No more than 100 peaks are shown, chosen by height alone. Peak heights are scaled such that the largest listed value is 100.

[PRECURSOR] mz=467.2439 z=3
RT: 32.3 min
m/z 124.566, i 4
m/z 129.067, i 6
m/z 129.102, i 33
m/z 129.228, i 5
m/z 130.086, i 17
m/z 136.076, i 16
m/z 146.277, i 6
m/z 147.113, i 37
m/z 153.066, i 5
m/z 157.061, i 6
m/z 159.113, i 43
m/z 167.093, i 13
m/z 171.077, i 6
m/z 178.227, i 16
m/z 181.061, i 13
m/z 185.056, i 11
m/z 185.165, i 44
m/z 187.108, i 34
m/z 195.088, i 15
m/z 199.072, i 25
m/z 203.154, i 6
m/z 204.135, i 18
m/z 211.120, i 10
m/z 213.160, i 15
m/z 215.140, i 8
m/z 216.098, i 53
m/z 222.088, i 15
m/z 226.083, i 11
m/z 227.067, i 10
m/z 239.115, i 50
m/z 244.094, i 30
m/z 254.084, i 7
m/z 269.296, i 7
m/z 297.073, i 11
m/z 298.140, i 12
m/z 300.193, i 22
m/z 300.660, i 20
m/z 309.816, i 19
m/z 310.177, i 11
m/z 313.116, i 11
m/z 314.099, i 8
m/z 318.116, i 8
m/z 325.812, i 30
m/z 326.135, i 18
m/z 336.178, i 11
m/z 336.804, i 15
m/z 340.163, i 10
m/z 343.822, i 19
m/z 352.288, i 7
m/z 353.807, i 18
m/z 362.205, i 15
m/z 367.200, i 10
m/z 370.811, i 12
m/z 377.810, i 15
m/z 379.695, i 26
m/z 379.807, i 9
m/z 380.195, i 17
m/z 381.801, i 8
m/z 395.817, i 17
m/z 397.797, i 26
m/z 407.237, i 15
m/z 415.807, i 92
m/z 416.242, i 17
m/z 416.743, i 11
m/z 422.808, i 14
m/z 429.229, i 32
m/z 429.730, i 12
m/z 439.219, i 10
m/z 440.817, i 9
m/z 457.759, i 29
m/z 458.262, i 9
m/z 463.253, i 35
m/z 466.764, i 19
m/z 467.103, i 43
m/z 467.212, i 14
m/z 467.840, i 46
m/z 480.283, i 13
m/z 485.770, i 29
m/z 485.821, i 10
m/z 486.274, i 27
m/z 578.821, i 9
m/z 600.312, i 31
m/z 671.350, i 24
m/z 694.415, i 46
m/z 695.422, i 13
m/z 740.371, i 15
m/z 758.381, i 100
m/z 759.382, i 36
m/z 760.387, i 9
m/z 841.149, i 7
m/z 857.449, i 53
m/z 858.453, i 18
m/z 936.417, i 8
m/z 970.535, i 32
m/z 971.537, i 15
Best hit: NESVLVSAHTSAGK
Estimated probability: 99%
Mods: none | Theoretical neutral mass: 1398.7103 Da | Error: -0.3 ppm | Share of listed intensity explained: 51% | Backbone bonds with an ion: 10 of 13 | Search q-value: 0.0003 | Taxon: Plasmodium berghei | Order not shown by the fragments: N1-E2, S3-V4, S11-A12
Explained peaks: y1 147.113, y2 204.135, y4 362.205, y5 463.253, y6 600.312, y6++ 300.660, y7 671.350, y7++ 336.178, y8 758.381, y8++ 379.695, y9 857.449, y9++ 429.229, y10 970.535, y10++ 485.770, y12++ 578.821, b2 244.094, y1-H2O 129.102, y1-NH3 130.086, y2-NH3 187.108, y8-H2O 740.371, b2-H2O 226.083, b2-NH3 227.067, b3-H2O 313.116, b3-NH3 314.099, a2 216.098, int(AG) 129.067, int(VL-CO) 185.165, int(HT-CO) 211.120, int(VL) 213.160, int(HT) 239.115, int(SVL) 300.193, y8++ iso1 380.195, y9++ iso1 429.730, y10++ iso1 486.274, y8 iso1 759.382, y8 iso2 760.387, y9 iso1 858.453, y10 iso1 971.537

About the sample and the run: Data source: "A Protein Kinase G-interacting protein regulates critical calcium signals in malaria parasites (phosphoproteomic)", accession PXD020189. Species: Plasmodium berghei ANKA. The study examines how the cGMP-dependent protein kinase PKG controls calcium signals in malaria parasites through its partner protein ICM1. Phosphoproteomic analysis in Plasmodium berghei gametocytes maps a densely phosphorylated ICM1 region whose phosphorylation depends on PKG activity. Sample conditions: strain: ANKA. The enzyme used for digestion was trypsin. Analysis was carried out on Orbitrap Fusion Lumos.